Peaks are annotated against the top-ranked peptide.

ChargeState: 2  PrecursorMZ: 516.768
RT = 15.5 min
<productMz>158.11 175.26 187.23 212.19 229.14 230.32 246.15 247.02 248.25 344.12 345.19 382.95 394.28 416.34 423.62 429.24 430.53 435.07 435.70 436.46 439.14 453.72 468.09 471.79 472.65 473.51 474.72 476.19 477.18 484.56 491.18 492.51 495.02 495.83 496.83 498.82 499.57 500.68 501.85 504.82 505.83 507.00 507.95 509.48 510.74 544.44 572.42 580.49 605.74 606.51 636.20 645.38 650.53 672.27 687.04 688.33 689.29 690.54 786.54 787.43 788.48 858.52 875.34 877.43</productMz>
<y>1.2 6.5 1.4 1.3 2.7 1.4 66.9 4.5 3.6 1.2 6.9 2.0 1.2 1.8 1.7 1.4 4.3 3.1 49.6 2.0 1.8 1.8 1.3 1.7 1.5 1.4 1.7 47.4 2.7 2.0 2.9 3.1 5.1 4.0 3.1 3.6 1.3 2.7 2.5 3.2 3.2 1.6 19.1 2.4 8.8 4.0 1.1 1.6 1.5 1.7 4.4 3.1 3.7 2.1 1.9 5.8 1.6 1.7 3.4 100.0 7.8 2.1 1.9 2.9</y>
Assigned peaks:
175.26 → y1
229.14 → y2-NH3
246.15 → y2
345.19 → b1
507.95 → p-H2O++
544.44 → b3
672.27 → b4
688.33 → y6
689.29 → y6 isotope
787.43 → b5
788.48 → b5 isotope
858.52 → b6
Peptide matches:
1. (tmt)-DAQQDAR (95%)
Mods: a TMT 6/10/11-plex tag on the N-terminus
Theoretical neutral mass: 1031.5199 Da
Cleavages seen: 5 of 6
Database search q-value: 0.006
From protein: Structural maintenance of chromosomes protein 3 (SMC3, Q9UQE7)
Location: 258-264
Protein's organism: Homo sapiens
Precursor neutral mass: 1031.521 Da
Residues whose order the peaks leave open: A2-Q3

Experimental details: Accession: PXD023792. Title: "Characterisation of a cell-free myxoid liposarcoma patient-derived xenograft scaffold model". Biological source: Homo sapiens. Decellularised scaffolds were homogenised, lysed in SDS/TEAB, reduced, alkylated (MMTS) and trypsin-digested by FASP, then TMT-labelled and analysed by LC-MS/MS on an Orbitrap Fusion. Sample details: material: decellularised tumour scaffold; clinical group: myxoid liposarcoma. Peptides were generated by digestion with trypsin. Which instrument and fragmentation? Orbitrap Fusion and CID. Fragments were measured at unit resolution, so match them within 0.5 m/z.